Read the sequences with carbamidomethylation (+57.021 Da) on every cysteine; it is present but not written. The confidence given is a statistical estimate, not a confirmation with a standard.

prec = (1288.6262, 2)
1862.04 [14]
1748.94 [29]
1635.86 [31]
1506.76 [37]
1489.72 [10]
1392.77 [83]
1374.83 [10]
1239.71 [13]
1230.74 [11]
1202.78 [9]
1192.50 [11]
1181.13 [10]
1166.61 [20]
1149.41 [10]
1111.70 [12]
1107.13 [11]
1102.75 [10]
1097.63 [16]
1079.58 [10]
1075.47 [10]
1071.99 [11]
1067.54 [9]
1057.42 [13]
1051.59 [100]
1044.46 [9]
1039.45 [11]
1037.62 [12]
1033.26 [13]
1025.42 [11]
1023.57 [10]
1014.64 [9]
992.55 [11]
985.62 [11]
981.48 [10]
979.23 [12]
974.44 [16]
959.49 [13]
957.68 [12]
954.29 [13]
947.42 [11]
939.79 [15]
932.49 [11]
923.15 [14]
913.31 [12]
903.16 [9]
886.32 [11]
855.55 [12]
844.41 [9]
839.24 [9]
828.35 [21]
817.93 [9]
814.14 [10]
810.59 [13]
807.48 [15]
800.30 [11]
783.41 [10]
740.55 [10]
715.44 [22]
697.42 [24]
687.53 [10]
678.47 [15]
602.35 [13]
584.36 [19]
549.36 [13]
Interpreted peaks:
* 549.36 = y(5)
* 678.47 = y(6) +E
* 807.48 = y(7) +E
* 1051.59 = y(9) +PF
* 1166.61 = y(10) +D
* 1392.77 = y(12) +PE
* 1506.76 = y(13) +N
* 1635.86 = y(14) +E
* 1748.94 = y(15) +L
* 1862.04 = y(16) +L
* 602.35 = b(7)
* 715.44 = b(8) +L
* 1489.72 = y(13)-NH3
* 584.36 = b(7)-H2O
* 697.42 = b(8)-H2O
* 810.59 = b(9)-H2O
* 687.53 = a(8)
Assignment: LSAGSGELLLENPEDPFEEGLTMK (99%)
Modified residues: none | Molecular formula: C112H178N26O41S | Matched intensity: 47% | Neutral mass: 2575.238 Da

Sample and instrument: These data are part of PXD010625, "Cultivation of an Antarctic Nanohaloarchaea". The sample: run type: fraction series; organism: Candidatus Nanohaloarchaeum antarcticus with Halorubrum lacusprofundi (enrichment co-culture); material: cells (whole cell protein extract); extract: SDS-PAGE gel slice, in-gel trypsin digest; fraction: gel slice 175-315 kDa. The proteins were cleaved with trypsin. Analysis was carried out on Orbitrap Fusion Lumos. Low-resolution MS/MS; allow 0.5 m/z on fragment masses.